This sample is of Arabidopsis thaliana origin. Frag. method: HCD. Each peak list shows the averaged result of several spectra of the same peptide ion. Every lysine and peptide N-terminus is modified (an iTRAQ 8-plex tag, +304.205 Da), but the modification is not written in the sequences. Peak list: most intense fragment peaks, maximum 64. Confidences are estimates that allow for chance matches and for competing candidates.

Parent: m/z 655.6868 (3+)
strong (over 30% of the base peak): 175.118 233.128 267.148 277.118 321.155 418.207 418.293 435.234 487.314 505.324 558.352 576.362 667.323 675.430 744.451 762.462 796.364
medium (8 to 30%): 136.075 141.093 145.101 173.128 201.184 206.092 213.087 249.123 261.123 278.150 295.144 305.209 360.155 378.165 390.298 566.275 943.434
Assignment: ISAVSIFFETMPYR (prob. 99%)
Chemical formula: C85[13C]7H141N20[15N]O24S; Calculated monoisotopic mass: 1964.0384 Da; Matched intensity: 91%; Stretches of unproven order: I6-F7, P12-Y13
Assignments:
mz,ion
418.29,b(1)+
576.36,b(3)+
744.45,b(5)-H2O+
418.21,y(3)-NH3+
175.12,y(1)+
435.23,y(3)+
505.32,b(2)+
233.13,internal PY-CO
487.31,b(2)-H2O+
762.46,b(5)+
667.32,y(5)+
675.43,b(4)+
267.15,internal FF-CO
321.16,y(2)-NH3+
558.35,b(3)-H2O+
796.36,y(6)+
277.12,internal FE
261.12,internal PY
943.43,y(7)+
566.28,y(4)+
136.08,imm(Y)
305.21,intact tag
249.12,internal FE-CO
360.16,internal FET-H2O
295.14,internal FF
378.17,internal FET
390.30,a(1)+